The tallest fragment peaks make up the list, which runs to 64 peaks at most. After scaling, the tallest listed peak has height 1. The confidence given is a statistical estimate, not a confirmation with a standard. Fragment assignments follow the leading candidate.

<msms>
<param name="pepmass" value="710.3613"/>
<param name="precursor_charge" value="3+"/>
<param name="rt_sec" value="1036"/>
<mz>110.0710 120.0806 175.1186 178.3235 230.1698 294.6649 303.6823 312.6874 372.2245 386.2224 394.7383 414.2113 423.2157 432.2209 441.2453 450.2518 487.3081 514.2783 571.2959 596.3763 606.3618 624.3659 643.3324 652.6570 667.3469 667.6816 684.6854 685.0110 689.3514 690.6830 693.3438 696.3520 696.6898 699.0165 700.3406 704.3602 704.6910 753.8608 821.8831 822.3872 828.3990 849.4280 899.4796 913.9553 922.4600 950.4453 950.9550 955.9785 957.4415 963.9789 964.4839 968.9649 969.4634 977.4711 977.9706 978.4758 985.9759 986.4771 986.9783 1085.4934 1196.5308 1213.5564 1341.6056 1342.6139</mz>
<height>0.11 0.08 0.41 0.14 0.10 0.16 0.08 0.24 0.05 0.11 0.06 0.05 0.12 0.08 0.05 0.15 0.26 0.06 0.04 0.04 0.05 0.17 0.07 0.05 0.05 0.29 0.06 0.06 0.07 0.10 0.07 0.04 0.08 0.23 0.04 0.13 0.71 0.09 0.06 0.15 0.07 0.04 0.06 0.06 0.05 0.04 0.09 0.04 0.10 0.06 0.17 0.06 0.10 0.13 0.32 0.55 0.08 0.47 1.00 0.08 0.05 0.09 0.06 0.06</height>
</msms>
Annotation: y1 = 175.12, y3 = 432.22, y4++ = 294.66, y6++ = 423.22, y12++ = 821.88, y13+++ = 667.35, b2 = 487.31, b3 = 624.37, b3++ = 312.69, b4++ = 386.22, b5 = 899.48, b5++ = 450.25, b6++ = 514.28, b11++ = 849.43, b13++ = 977.97, y3-H2O = 414.21, y4-NH3 = 571.30, y5-NH3 = 700.34, y6-NH3 = 828.40, y7-NH3 = 957.44, y8-NH3 = 1085.49, y9-NH3 = 1213.56, y10-NH3 = 1341.61, b3-H2O = 606.36, b3-H2O++ = 303.68, b5-H2O++ = 441.25, b13-H2O++ = 968.96, b13-NH3++ = 969.46, a3 = 596.38, precursor-H2O+++ = 704.36, precursor-NH3+++ = 704.69, Imm-H = 110.07, Imm-F = 120.08, whole tag = 230.17, b13++ isotope = 978.48, y10-NH3 isotope = 1342.61
Proposed sequence: EK[TMT6plex]HFQQQEQERQER
Chance of being right: 0.98
Modified residues: a TMT 6/10/11-plex tag on K2; Chemical formula: C86[13C]4H142N29[15N]O30; Calculated mass: 2128.0613 Da; Cleavages seen: 10 of 13; Measured neutral mass: 2128.062 Da

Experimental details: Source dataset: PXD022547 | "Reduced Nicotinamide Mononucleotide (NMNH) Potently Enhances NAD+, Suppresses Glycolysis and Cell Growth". The sample was taken from Homo sapiens. The sample: material: cultured cells. Digestion: trypsin. Spectra were recorded on Orbitrap Fusion Lumos using HCD fragmentation.